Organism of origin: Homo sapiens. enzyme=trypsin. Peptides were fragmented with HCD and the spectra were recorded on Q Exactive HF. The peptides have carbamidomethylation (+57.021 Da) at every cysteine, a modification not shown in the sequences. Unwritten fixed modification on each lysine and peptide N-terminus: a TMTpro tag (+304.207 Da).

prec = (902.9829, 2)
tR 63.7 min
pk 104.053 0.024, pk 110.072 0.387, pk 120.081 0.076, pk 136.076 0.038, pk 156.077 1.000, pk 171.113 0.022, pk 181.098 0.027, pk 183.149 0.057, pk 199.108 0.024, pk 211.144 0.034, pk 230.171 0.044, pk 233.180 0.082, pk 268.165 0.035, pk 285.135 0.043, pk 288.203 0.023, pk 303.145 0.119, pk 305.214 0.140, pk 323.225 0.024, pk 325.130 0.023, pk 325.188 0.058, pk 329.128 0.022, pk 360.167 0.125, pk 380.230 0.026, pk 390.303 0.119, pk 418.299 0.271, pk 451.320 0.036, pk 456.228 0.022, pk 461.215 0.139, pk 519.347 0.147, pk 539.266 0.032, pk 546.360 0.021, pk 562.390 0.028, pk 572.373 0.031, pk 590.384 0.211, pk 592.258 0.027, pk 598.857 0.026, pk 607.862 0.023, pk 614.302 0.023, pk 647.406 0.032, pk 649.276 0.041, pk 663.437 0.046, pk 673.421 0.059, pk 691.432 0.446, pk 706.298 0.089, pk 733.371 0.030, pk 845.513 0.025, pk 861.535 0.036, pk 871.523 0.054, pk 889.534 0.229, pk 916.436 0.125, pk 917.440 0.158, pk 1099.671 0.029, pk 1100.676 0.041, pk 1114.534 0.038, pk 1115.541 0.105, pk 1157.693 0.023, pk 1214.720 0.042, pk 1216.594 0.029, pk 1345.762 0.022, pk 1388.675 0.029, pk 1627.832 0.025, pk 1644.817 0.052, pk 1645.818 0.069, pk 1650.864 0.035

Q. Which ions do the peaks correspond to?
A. y1 (156.077) | y2 (303.145) | y3 (360.167) | y4 (461.215) | y5 (592.258) | y6 (649.276) | y7 (706.298) | y9 (916.436) | y11 (1114.534) | b1 (418.299) | b2 (519.347) | b3 (590.384) | b4 (691.432) | b6 (889.534) | b8 (1099.671) | y2-H2O (285.135) | b3-H2O (572.373) | b4-H2O (673.421) | b6-H2O (871.523) | a1 (390.303) | a3 (562.390) | a4 (663.437) | a6 (861.535) | internal LG (171.113) | internal TP-H2O (181.098) | internal PL-CO (183.149) | internal TP (199.108) | internal PL (211.144) | internal PLG (268.165) | internal PLGG (325.188) | internal PLGGM (456.228) | imm. M (104.053) | imm. H (110.072) | imm. F (120.081) | cleaved tag (305.214)

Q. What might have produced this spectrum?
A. LTATPTPLGGMTGFH (confidence 0.99)

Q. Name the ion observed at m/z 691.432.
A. Ion b4 is the peak at m/z 691.432: the first 4 residues (LTAT), charge 1+.

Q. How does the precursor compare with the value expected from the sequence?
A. Calculated m/z 902.9830 implies an error of -0.1 ppm.

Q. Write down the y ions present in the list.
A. y1, y2, y3, y4, y5, y6, y7, y9 and y11.